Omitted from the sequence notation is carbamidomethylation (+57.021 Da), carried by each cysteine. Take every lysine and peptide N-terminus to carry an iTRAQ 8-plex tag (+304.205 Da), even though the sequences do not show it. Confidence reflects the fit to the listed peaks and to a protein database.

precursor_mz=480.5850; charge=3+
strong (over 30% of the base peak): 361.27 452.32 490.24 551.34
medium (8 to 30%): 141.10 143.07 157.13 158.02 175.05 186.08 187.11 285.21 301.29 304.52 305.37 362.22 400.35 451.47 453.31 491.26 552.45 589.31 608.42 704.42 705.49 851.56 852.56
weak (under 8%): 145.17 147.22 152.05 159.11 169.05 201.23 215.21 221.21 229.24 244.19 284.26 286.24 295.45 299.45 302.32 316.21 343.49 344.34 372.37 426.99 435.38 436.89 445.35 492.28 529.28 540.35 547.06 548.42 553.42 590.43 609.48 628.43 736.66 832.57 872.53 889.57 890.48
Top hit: FVGQDVEGER, 0.99
Modified residues: only the fixed ones | Chemical formula: C55[13C]7H98N17[15N]O21 | Precursor mass error: -1.9 ppm | Matched intensity: 64% | Cleavages seen: 8 of 9 | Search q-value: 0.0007 | Protein: CTP synthase (Ctps1, A0ABK0L143) | Location: 511-520
Matched peaks:
* 157.13 = y1-H2O
* 175.05 = y1
* 361.27 = y3
* 362.22 = y3 13C
* 445.35 = y8^2+
* 452.32 = b1
* 453.31 = b1 13C
* 490.24 = y4
* 491.26 = y4 13C
* 540.35 = b7^2+
* 551.34 = b2
* 552.45 = b2 13C
* 589.31 = y5
* 608.42 = b3
* 609.48 = b3 13C
* 704.42 = y6
* 705.49 = y6 13C
* 851.56 = b5
* 852.56 = b5 13C
* 889.57 = y8

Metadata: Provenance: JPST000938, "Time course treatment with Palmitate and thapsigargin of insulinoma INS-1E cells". Derived from Rattus rattus. Experimental condition: material: INS-1E insulinoma cells; strain: INS-1E. Digestion of the proteins employed trypsin. MS/MS on LTQ Orbitrap Velos, fragmentation by CID. MS2 resolution: low (0.5 m/z tolerance).